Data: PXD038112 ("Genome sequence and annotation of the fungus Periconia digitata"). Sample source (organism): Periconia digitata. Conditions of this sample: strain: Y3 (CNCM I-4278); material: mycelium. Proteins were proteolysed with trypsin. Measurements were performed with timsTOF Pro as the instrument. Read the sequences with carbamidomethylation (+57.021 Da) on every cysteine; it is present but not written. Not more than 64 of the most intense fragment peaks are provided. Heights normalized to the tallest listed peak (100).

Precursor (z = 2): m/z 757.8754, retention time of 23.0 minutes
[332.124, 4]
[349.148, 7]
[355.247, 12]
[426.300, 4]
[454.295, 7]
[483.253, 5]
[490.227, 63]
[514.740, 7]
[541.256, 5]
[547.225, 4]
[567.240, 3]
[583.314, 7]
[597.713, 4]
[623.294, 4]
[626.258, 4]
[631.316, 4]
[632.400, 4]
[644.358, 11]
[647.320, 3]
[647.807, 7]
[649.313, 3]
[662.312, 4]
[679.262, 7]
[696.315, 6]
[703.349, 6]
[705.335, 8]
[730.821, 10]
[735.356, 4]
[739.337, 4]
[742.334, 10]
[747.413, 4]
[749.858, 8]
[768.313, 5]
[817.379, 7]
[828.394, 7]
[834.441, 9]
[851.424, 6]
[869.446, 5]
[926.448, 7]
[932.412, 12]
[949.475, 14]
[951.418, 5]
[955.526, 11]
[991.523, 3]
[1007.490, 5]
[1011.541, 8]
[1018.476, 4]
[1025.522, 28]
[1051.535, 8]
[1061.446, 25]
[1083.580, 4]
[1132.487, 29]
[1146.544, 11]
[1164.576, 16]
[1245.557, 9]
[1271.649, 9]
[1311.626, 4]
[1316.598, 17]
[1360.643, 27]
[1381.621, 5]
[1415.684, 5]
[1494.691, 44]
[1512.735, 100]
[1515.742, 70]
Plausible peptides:
1) VVALAEDNNVPMDK [0.99]
Modifications: none; Elemental formula: C64H107N17O23S; Calculated mass: 1513.7446 Da; Error: -5.5 ppm; Bond coverage: 10 of 13; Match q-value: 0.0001; Protein match: argininosuccinate lyase (PDIGIT_LOCUS1468, A0A9W4U2X5); Protein positions: 399-412; Taxon: Periconia digitata; Neutral mass: 1513.736 Da; Order not shown by the fragments: P11-K14
Assignments: 490.227 is y4; 703.349 is y6; 817.379 is y7; 932.412 is y8; 1061.446 is y9; 1132.487 is y10; 1245.557 is y11; 623.294 is y11^2+; 1316.598 is y12; 1415.684 is y13; 454.295 is b5; 926.448 is b9; 1025.522 is b10; 1007.490 is b10-18; 426.300 is a5